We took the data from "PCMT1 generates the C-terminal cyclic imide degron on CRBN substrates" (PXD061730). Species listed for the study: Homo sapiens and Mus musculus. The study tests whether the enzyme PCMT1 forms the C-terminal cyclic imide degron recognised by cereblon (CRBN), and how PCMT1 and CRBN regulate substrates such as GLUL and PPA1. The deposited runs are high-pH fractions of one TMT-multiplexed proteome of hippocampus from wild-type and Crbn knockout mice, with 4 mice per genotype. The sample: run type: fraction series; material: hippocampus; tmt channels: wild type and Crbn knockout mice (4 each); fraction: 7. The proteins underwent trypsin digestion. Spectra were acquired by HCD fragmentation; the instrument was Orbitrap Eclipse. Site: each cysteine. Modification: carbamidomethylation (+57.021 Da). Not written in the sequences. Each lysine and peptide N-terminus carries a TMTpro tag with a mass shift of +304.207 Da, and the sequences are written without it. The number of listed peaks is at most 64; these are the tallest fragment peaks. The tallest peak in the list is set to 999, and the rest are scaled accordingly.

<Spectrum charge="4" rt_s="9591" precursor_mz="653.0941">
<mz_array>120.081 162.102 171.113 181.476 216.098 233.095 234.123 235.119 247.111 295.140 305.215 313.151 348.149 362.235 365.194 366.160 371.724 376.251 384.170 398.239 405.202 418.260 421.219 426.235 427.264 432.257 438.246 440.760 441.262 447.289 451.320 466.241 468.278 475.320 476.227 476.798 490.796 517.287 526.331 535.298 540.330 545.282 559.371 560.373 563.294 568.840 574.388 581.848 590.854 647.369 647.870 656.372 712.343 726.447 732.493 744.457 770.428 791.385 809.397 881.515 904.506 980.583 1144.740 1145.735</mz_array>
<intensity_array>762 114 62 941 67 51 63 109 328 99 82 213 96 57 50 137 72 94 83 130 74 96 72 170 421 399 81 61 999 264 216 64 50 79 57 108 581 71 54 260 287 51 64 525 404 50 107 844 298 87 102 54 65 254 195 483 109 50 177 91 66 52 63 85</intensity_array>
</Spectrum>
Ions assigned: 247.11 = y2, 384.17 = y3, 712.34 = y6, 809.40 = y7, 405.20 = y7++, 376.25 = b1, 447.29 = b2, 560.37 = b3, 744.46 = b5, 881.52 = b6, 441.26 = b6++, 980.58 = b7, 490.80 = b7++, 540.33 = b8++, 590.85 = b9++, 656.37 = b10++, 770.43 = b12++, 366.16 = y3-H2O, 791.39 = y7-H2O, 726.45 = b5-H2O, 432.26 = b6-H2O++, 581.85 = b9-H2O++, 647.37 = b10-H2O++, 216.10 = int(TN), 233.10 = int(TM), 235.12 = int(HP), 295.14 = int(PTN-H2O), 313.15 = int(PTN), 365.19 = int(NLH), 421.22 = int(PSHV), 426.24 = int(PTNL), 466.24 = int(TNLH), 563.29 = int(PTNLH), 120.08 = immonium F, 305.22 = whole tag, 647.87 = b10-H2O++ M+1
Call: AALPSHVVTMLDNFPTNLHPM, very strong
PTMs: only the fixed ones
Molecular formula: C111[13C]7H186N28[15N]2O32S2
Theoretical neutral mass: 2608.3466 Da
Cleavages seen: 14 of 20
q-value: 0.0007
Neutral mass: 2608.347 Da
Termini: one end was not made by the enzyme